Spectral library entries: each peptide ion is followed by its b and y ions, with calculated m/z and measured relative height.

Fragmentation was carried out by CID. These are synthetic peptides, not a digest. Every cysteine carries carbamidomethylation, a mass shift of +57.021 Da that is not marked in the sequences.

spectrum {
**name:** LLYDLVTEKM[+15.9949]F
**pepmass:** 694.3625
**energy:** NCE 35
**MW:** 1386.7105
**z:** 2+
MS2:
227.175 0.040 = b2 | 313.122 0.360 = y2 | 390.239 0.030 = b3 | 441.217 0.290 = y3 | 505.266 0.260 = b4 | 538.305 0.040 = b9++ | 570.259 0.170 = y4 | 581.278 0.250 = y9++ |
611.823 0.640 = b10++ | 618.350 0.180 = b5 | 637.820 0.050 = y10++ | 671.307 1.000 = y5 | 717.418 0.410 = b6 | 770.375 0.230 = y6 | 818.466 0.090 = b7 | 883.459 0.170 = y7 |
947.508 0.390 = b8 | 998.486 0.120 = y8 | 1075.603 0.580 = b9 | 1161.550 0.260 = y9 | 1222.639 0.180 = b10 | 1274.634 0.020 = y10
}

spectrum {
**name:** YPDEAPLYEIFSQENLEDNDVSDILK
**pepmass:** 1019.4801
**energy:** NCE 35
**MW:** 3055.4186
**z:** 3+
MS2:
337.708 0.020 = y6++ | 373.281 0.102 = y3 | 376.150 0.041 = b3 | 395.221 0.041 = y7++ | 452.243 0.061 = y8++ | 488.308 0.163 = y4 | 505.193 0.061 = b4 | 509.756 0.061 = y9++ |
574.278 0.061 = y10++ | 575.340 0.551 = y5 | 576.230 0.429 = b5 | 630.820 0.061 = y11++ | 673.283 0.102 = b6 | 674.408 0.184 = y6 | 687.841 0.082 = y12++ | 752.362 0.122 = y13++ |
786.367 0.224 = b7 | 789.435 0.347 = y7 | 816.392 0.245 = y14++ | 859.908 0.531 = y15++ | 903.478 0.327 = y8 | 933.442 0.510 = y16++ | 949.430 0.510 = b8 | 989.984 0.306 = y17++ |
1054.505 0.184 = y18++ | 1078.473 0.612 = b9 | 1136.037 0.122 = y19++ | 1147.548 0.918 = y10 | 1191.557 1.000 = b10 | 1241.105 0.490 = y21++ | 1260.632 0.224 = y11 | 1276.624 0.265 = y22++ |
1338.625 0.796 = b11 | 1341.145 0.102 = y23++ | 1374.675 0.245 = y12 | 1398.659 0.265 = y24++ | 1425.657 0.143 = b12 | 1447.185 0.143 = y25++ | 1503.717 0.143 = y13 | 1553.716 0.163 = b13 |
1682.758 0.122 = b14 | 1718.808 0.061 = y15 | 1796.801 0.061 = b15 | 1909.885 0.082 = b16
}

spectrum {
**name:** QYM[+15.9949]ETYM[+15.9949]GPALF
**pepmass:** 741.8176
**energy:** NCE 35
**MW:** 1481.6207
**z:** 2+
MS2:
279.170 0.086 = y2 | 292.129 0.029 = b2 | 350.207 0.057 = y3 | 439.165 0.057 = b3 | 447.260 0.114 = y4 | 504.282 0.257 = y5 | 568.207 0.229 = b4 | 651.317 1.000 = y6 |
669.255 0.286 = b5 | 814.380 0.371 = y7 | 832.318 0.257 = b6 | 915.428 0.171 = y8 | 979.354 0.286 = b7 | 1036.375 0.086 = b8 | 1044.471 0.086 = y9 | 1133.428 0.086 = b9 |
1204.465 0.371 = b10 | 1317.549 0.057 = b11 | 1354.569 0.029 = y11
}

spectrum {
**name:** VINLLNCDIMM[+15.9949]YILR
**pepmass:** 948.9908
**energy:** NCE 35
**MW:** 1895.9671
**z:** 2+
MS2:
288.203 0.068 = y2 | 327.203 0.169 = b3 | 401.287 0.068 = y3 | 440.287 0.136 = b4 | 535.772 0.034 = y8++ | 553.371 0.119 = b5 | 564.350 0.186 = y4 | 667.414 0.102 = b6 |
672.809 0.085 = y10++ | 711.386 0.169 = y5 | 729.351 0.102 = y11++ | 785.893 0.186 = y12++ | 827.444 0.153 = b7 | 842.426 0.475 = y6 | 899.457 0.153 = y14++ | 955.510 0.051 = y7 |
1055.555 0.102 = b9 | 1070.537 0.220 = y8 | 1186.596 0.068 = b10 | 1230.568 0.322 = y9 | 1333.631 0.051 = b11 | 1344.611 1.000 = y10 | 1457.695 0.508 = y11 | 1496.695 0.051 = b12 |
1570.779 0.051 = y12 | 1609.779 0.102 = b13 | 1722.863 0.051 = b14
}

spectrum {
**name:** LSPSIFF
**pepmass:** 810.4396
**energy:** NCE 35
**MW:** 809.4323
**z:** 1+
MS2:
298.176 0.030 = b3 | 313.155 0.020 = y2 | 385.208 0.020 = b4 | 498.292 0.290 = b5 | 513.271 0.010 = y4 | 610.324 1.000 = y5 | 645.361 0.470 = b6 | 697.356 0.020 = y6
}

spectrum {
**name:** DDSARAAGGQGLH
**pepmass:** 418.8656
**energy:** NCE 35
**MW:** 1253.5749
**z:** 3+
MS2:
156.077 0.033 = y1 | 231.061 0.328 = b2 | 256.135 0.033 = y5++ | 284.646 0.082 = y6++ | 308.638 0.016 = b6++ | 318.093 0.033 = b3 | 320.164 0.049 = y7++ | 326.182 0.131 = y3 |
344.156 0.213 = b7++ | 355.683 0.049 = y8++ | 372.667 0.049 = b8++ | 389.130 0.082 = b4 | 401.178 0.098 = b9++ | 433.733 0.098 = y9++ | 454.241 0.033 = y4 | 465.207 0.033 = b10++ |
469.252 0.164 = y10++ | 511.262 0.082 = y5 | 512.768 1.000 = y11++ | 550.260 0.656 = b12++ | 568.284 0.328 = y6 | 570.281 0.049 = y12++ | 616.269 0.033 = b6 | 687.306 0.033 = b7 |
801.349 0.033 = b9
}

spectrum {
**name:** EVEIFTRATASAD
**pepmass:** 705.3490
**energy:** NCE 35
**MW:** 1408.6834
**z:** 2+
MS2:
205.082 0.036 = y2 | 292.114 0.303 = y3 | 358.161 0.107 = b3 | 363.151 0.393 = y4 | 464.199 0.089 = y5 | 471.245 0.107 = b4 | 524.277 0.071 = b9++ | 526.772 0.107 = y10++ |
535.236 0.179 = y6 | 559.796 0.161 = b10++ | 591.293 0.143 = y11++ | 603.312 0.428 = b11++ | 618.313 0.214 = b5 | 638.830 0.661 = b12++ | 640.828 0.518 = y12++ | 691.337 0.411 = y7 |
719.361 0.054 = b6 | 792.385 0.196 = y8 | 875.462 0.196 = b7 | 939.453 0.357 = y9 | 946.499 0.268 = b8 | 1047.547 0.750 = b9 | 1052.537 0.089 = y10 | 1118.584 1.000 = b10 |
1181.580 0.071 = y11 | 1205.616 0.161 = b11
}

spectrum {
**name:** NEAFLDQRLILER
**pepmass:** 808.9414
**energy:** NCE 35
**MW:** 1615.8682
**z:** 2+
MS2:
244.093 0.049 = b2 | 304.162 0.025 = y2 | 315.130 0.086 = b3 | 400.261 0.037 = y6++ | 417.246 0.099 = y3 | 462.198 0.049 = b4 | 464.290 1.000 = y7++ | 521.804 0.049 = y8++ |
530.330 0.099 = y4 | 575.282 0.037 = b5 | 578.346 0.025 = y9++ | 643.414 0.136 = y5 | 651.880 0.062 = y10++ | 657.364 0.025 = b11++ | 687.399 0.654 = y11++ | 690.309 0.086 = b6 |
721.886 0.049 = b12++ | 751.920 0.074 = y12++ | 799.515 0.432 = y6 | 927.573 0.284 = y7 | 974.469 0.037 = b8 | 1042.600 0.025 = y8 | 1087.553 0.037 = b9 | 1155.684 0.012 = y9 |
1200.637 0.099 = b10 | 1313.721 0.049 = b11 | 1442.764 0.222 = b12
}

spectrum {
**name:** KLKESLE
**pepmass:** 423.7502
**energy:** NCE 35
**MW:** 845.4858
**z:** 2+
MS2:
148.060 0.500 = y1 | 242.186 0.118 = b2 | 261.145 0.088 = y2 | 293.682 0.029 = b5++ | 348.177 0.059 = y3 | 350.224 0.412 = b6++ | 359.703 0.147 = y6++ | 370.281 0.265 = b3 |
477.219 0.059 = y4 | 499.324 0.088 = b4 | 586.356 0.088 = b5 | 605.314 0.471 = y5 | 699.440 0.676 = b6 | 718.398 1.000 = y6
}

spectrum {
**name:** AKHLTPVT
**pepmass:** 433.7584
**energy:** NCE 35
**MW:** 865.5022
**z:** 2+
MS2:
200.139 0.040 = b2 | 219.134 0.030 = y2 | 316.187 0.260 = y3 | 337.198 0.020 = b3 | 374.229 1.000 = b7++ | 398.240 0.030 = y7++ | 417.234 0.330 = y4 | 450.282 0.260 = b4 |
551.330 0.320 = b5 | 648.383 0.010 = b6 | 667.377 0.060 = y6 | 747.451 0.180 = b7
}

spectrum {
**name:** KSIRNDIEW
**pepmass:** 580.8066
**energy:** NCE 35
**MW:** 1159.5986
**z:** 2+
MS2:
205.097 0.110 = y1 | 243.163 0.070 = b4++ | 334.140 0.040 = y2 | 357.698 0.090 = b6++ | 414.240 0.090 = b7++ | 447.224 0.080 = y3 | 478.762 1.000 = b8++ | 485.319 0.050 = b4 |
562.251 0.010 = y4 | 599.362 0.020 = b5 | 714.389 0.320 = b6 | 827.473 0.370 = b7 | 832.395 0.030 = y6 | 945.479 0.050 = y7 | 956.516 0.330 = b8 | 1032.511 0.240 = y8
}

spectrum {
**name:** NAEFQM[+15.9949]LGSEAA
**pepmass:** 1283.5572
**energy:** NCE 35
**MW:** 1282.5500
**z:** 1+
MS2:
547.272 0.020 = y6 | 694.308 0.110 = y7 | 737.292 0.100 = b6 | 822.366 0.090 = y8 | 850.376 0.210 = b7 | 907.398 0.100 = b8 | 969.435 0.130 = y9 | 994.430 0.130 = b9 |
1098.477 0.040 = y10 | 1123.472 0.880 = b10 | 1169.514 0.040 = y11 | 1194.510 1.000 = b11
}